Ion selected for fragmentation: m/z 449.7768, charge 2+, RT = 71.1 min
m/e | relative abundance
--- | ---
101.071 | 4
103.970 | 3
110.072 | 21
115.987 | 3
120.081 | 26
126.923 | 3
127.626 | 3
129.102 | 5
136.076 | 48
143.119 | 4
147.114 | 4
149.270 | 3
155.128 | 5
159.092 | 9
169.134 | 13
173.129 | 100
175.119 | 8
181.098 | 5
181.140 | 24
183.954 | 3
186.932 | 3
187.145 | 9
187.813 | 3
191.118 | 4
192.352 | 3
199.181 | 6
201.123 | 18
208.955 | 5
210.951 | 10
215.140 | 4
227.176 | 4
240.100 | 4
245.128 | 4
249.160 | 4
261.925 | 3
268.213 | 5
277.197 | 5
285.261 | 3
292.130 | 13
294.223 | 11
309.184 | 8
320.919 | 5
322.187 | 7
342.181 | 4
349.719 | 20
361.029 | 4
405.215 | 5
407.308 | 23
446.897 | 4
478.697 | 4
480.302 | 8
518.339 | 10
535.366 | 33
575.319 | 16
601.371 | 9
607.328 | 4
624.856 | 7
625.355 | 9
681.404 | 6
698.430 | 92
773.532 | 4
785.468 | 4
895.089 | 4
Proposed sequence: SLYQLIR(+6)
How sure: 99%
Other contenders: n/a
Mods: a heavy SILAC label on R7
Formula: C35[13C]6H69N11O11
Precursor error: +1.2 ppm
Cleavages seen: 5 of 6
Source protein: Unconventional myosin-Vc (MYO5C, Q9NQX4)
Protein's organism: Homo sapiens
Observed mass: 897.539 Da
Peak labels: Q immonium (101.071), Y immonium (136.076), a2 (173.129), y1 (181.140), int. LI-CO (199.181), b2 (201.123), int. LI (227.176), y2-NH3 (277.197), int. YQ (292.130), y2 (294.223), y5++ (349.719), int. LYQ (405.215), y3 (407.308), y4-NH3 (518.339), y4 (535.366), y5-NH3 (681.404), y5 (698.430)

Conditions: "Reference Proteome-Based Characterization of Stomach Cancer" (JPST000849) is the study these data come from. The biological material was derived from Homo sapiens. Sample conditions: strain: SNU-1; material: cells; health: stomach cancer; fraction: fraction 7. enzyme=trypsin. Peptides were fragmented with HCD and the spectra were recorded on Q Exactive.